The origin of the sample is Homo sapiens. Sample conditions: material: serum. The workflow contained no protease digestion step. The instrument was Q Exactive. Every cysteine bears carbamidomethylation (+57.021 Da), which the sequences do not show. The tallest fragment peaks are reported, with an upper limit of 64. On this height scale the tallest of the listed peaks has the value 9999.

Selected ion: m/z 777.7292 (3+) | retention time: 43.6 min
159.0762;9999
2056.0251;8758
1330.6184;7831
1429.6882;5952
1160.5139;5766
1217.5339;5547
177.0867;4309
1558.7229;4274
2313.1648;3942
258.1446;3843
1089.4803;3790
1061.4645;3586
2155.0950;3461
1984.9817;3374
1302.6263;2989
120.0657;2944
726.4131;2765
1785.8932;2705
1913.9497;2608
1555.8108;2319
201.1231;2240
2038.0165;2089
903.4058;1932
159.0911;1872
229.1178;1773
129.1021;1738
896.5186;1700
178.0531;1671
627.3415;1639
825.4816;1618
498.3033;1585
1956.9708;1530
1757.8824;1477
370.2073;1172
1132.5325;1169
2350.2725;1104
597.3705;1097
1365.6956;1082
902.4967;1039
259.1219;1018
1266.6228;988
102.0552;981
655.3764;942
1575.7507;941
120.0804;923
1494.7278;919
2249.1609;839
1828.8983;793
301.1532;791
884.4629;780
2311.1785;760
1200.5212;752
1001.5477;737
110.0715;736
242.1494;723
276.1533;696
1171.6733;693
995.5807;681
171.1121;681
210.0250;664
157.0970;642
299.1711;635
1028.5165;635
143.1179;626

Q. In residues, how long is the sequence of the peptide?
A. 21 residues in total.

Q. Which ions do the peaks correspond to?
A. y1 +T (120.07) | y2 +G (177.09) | y3 +V (276.15) | y9 (902.50) | y12 +GLV (1171.67) | b2 +VE (229.12) | b7 (903.41) | b8 +W (1089.48) | b9 +A (1160.51) | b10 +G (1217.53) | b11 +L (1330.62) | b12 +V (1429.69) | b13 +E (1558.72) | b15 +KV (1785.89) | b16 +Q (1913.95) | b17 +A (1984.98) | b18 +A (2056.03) | b18^2+ (1028.52) | b19 +V (2155.10) | y1-H2O (102.06) | y2-H2O (159.08) | y3-H2O (258.14) | y7-H2O (627.34) | b11-CH4SO (1266.62) | b12-CH4SO (1365.70) | b13-CH4SO (1494.73) | b18-H2O (2038.02) | a2 (201.12) | a11 (1302.63) | int. VG-CO (129.10) | int. GL-CO (143.12) | int. VG (157.10) | int. GL (171.11) | int. AGL (242.15) | int. VQA (299.17) | int. VQAA (370.21) | imm W (159.09)

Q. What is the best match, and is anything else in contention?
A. VEDM(ox)QRQWAGLVEKVQAAVGT [99%]